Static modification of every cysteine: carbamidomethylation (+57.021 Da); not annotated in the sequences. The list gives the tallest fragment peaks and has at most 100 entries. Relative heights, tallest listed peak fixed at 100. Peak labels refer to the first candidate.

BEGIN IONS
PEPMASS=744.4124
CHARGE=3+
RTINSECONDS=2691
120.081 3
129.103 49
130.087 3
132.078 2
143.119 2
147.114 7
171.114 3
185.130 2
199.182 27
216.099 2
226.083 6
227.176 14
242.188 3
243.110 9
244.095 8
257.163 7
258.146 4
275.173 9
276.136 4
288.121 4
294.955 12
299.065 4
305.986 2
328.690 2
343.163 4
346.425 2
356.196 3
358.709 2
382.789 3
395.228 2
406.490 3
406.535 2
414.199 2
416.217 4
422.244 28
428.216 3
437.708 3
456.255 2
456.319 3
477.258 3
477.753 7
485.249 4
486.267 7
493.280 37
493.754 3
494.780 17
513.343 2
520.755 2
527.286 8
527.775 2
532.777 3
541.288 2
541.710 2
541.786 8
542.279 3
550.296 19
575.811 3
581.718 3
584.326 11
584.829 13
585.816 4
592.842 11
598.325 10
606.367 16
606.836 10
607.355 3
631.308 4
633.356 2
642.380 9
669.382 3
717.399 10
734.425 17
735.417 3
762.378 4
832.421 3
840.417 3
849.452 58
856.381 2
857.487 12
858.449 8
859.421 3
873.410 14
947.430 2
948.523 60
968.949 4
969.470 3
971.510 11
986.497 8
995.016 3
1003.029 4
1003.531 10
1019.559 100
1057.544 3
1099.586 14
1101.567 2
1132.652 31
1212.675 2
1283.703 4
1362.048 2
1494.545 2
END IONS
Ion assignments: imm F at 120.081 | y1-H2O at 129.103 | y1-NH3 at 130.087 | internal AV-CO at 143.119 | y1 at 147.114 | internal AV at 171.114 | internal LA at 185.130 | a2 at 199.182 | internal SQ at 216.099 | b2 at 227.176 | internal LK at 242.188 | internal QN at 243.110 | internal DQ at 244.095 | y2-H2O at 257.163 | y2-NH3 at 258.146 | y2 at 275.173 | internal FQ at 276.136 | internal TGE at 288.121 | internal VDQ at 343.163 | internal NQL at 356.196 | internal AVDQ at 414.199 | internal KTGE at 416.217 | y3 at 422.244 | internal DQIA at 428.216 | b4 at 456.319 | b9-H2O++ at 477.258 | b9-NH3++ at 477.753 | b9++ at 486.267 | y4 at 493.280 | b5 at 513.343 | b10-H2O++ at 541.288 | b10-NH3++ at 541.786 | b10++ at 550.296 | b11-NH3++ at 598.325 | y5 at 606.367 | b11++ at 606.836 | b12-H2O++ at 633.356 | b6 at 642.380 | y6-NH3 at 717.399 | y6 at 734.425 | y7-NH3 at 832.421 | y7 at 849.452 | b8 at 857.487 | y8 at 948.523 | b9 at 971.510 | y18++ at 1003.029 | y18++ 13C at 1003.531 | y9 at 1019.559 | b10 at 1099.586 | y10 at 1132.652 | b11 at 1212.675 | b12 at 1283.703
Putative IDs:
1. ILKTGESQNQLAVDQIAFQK | 0.99
Modified residues: none; Chemical formula: C98H163N27O32; Theoretical neutral mass: 2230.1957 Da; Intensity explained: 76%; Cleavages seen: 16 of 19; Protein: Fanconi anemia group D2 protein (FANCD2, Q9BXW9); Species: Homo sapiens; Residues the ladder does not order: K3-T4, S7-Q8

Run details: The specimen is from Homo sapiens. Spectra were acquired by HCD fragmentation.